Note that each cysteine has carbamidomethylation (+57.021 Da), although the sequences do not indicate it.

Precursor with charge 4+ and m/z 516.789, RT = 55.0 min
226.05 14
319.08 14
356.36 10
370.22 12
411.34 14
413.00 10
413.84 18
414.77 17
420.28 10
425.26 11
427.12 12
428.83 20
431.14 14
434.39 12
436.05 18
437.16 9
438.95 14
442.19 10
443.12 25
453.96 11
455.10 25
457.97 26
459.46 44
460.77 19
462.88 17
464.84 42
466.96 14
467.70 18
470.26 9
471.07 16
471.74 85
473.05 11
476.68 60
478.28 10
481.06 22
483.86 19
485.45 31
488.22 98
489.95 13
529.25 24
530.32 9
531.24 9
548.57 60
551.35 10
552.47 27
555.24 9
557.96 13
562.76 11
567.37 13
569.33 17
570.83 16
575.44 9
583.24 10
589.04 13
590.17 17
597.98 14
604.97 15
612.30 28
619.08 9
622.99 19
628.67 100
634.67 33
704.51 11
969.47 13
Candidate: DDKNRNLLPKNVKPIHY
Match probability: 0.99
Mods: none; Calculated monoisotopic mass: 2063.1276 Da; Matched intensity: 27%; Taxon: Schizosaccharomyces pombe; Neutral mass: 2063.127 Da
Annotated peaks:
ion	m/z
y2	319.08
b7++	428.83
b4-H2O	455.10
b8++	485.45
y4	529.25
y4 iso1	530.32
y9++	548.57
b10++	597.98
y10++	604.97
b5-NH3 or y15+++	612.30
b16+++	628.67
b12++	704.51
b8	969.47

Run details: Sample species: Schizosaccharomyces pombe OY26. Sample conditions: strain: oy26; material: whole cell lysate; extract: in-gel digest with AspN. enzyme=Asp-N. MS/MS on LTQ Orbitrap Elite, fragmentation by CID. Expect fragment mass errors of up to 0.5 m/z.